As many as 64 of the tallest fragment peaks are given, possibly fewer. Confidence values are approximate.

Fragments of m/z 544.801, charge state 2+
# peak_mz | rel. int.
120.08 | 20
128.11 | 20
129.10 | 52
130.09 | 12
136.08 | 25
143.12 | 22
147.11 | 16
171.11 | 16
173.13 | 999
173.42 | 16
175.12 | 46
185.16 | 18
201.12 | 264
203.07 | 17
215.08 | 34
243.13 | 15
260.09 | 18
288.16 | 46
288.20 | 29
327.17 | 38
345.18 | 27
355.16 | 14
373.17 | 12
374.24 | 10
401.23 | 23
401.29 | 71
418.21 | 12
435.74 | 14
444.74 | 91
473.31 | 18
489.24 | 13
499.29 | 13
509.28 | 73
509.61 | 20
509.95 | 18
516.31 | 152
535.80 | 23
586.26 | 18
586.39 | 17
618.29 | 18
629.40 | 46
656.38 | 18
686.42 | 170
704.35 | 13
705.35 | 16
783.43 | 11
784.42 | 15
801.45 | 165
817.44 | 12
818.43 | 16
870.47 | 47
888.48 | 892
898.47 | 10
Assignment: SISN(deam)GIDIIR - 99%
Chemical formula: C46H81N13O17; Intensity explained: 84%; Bond coverage: 8 of 9; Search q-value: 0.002; Protein's organism: Enterocloster citroniae; Measured neutral mass: 1087.587 Da; Order not shown by the fragments: S1-I2
Ions assigned:
173.13  a2
888.48  y8
201.12  b2
686.42  y6
801.45  y7
516.31  y4
444.74  y8²⁺
401.29  y3
870.47  y8-H2O
629.40  y5
288.16  b3
175.12  y1
288.20  y2
401.23  y7²⁺
535.80  precursor-H2O²⁺
143.12  int(GI-CO)
260.09  int(SN(deam)G)
203.07  int(SN(deam))
171.11  int(GI)
784.42  y7-NH3
435.74  y8-H2O²⁺
499.29  y4-NH3
373.17  int(ISN(deam)G)
783.43  y7-H2O

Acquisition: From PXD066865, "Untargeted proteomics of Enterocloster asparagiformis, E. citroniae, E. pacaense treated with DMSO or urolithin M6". Conditions of this sample: material: cell lysate; treatment: vehicle (DMSO); time: 4 h. For digestion, trypsin was used. The spectra were recorded on Orbitrap Fusion.